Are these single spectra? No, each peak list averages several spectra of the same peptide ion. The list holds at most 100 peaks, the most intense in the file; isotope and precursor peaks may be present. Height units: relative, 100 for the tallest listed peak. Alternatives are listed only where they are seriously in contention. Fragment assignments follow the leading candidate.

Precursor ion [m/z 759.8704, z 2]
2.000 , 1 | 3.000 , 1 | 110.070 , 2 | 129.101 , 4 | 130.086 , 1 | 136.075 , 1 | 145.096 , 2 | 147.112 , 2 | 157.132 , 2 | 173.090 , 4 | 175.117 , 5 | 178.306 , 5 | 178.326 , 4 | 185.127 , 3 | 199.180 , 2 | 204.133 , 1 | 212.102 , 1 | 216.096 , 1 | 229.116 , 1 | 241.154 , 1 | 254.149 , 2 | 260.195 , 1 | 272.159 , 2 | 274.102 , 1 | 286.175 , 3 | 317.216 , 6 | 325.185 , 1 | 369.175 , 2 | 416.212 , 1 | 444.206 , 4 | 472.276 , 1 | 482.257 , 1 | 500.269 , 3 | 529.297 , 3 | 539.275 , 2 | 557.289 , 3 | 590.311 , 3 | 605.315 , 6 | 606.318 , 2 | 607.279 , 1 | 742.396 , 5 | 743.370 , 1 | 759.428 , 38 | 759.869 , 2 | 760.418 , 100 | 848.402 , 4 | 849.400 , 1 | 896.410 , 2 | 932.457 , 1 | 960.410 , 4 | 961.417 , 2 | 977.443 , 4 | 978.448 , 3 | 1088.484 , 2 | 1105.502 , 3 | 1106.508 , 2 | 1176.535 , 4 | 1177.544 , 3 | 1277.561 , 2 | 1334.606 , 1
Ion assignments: 157.132 a2, 175.117 y1, 185.127 b2, 254.149 b3-H2O, 272.159 b3, 325.185 b4-H2O, 605.315 y4, 606.318 y4 M+1, 759.869 parent 2+, 848.402 y6, 849.400 y6 M+1, 896.410 b9-H2O, 960.410 y7-NH3, 961.417 y7-NH3 M+1, 977.443 y7, 978.448 y7 M+1, 1088.484 y8-NH3, 1105.502 y8, 1106.508 y8 M+1, 1176.535 y9, 1177.544 y9 M+1, 1334.606 y11
Possible peptides:
  LASAAQENEPFWR: 0.99
Formula: C68H99N19O21
Monoisotopic mass: 1517.7263 Da
Share of listed intensity explained: 23%
Bond coverage: 8 of 12
Protein: Peptidase B (pepB, P37095)
Organism: Escherichia coli

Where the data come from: Biological source: Escherichia coli. Which fragmentation method? HCD.